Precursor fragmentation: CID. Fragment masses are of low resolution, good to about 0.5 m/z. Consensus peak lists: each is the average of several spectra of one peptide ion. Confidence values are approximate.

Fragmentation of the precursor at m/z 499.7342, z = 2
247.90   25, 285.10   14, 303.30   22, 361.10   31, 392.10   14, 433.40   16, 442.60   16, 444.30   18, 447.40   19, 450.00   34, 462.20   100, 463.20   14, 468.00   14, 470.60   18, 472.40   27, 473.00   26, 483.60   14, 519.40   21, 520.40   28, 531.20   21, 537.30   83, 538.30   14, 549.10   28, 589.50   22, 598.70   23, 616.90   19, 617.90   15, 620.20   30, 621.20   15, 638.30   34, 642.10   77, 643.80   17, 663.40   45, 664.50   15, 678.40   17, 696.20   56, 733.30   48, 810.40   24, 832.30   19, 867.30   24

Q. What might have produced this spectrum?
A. SC(cam)LTSFNGL - 99%

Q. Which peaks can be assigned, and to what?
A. y3 at 303.30, y4 at 450.00, y5 at 537.30, y6 at 638.30, b2 at 247.90, b3 at 361.10, b4 at 462.20, b5 at 549.10, b6 at 696.20, b7 at 810.40, b8 at 867.30, y3-H2O at 285.10, b5-H2O at 531.20, b4 13C at 463.20, y5 13C at 538.30

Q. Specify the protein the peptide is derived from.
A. Small ribosomal subunit protein eS1B (rps102, O94438), residues 95 to 103.

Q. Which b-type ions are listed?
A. b2, b3, b4, b5, b6, b7 and b8.

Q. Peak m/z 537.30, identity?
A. The ion y5 accounts for m/z 537.30: the last 5 residues (SFNGL), charge 1+.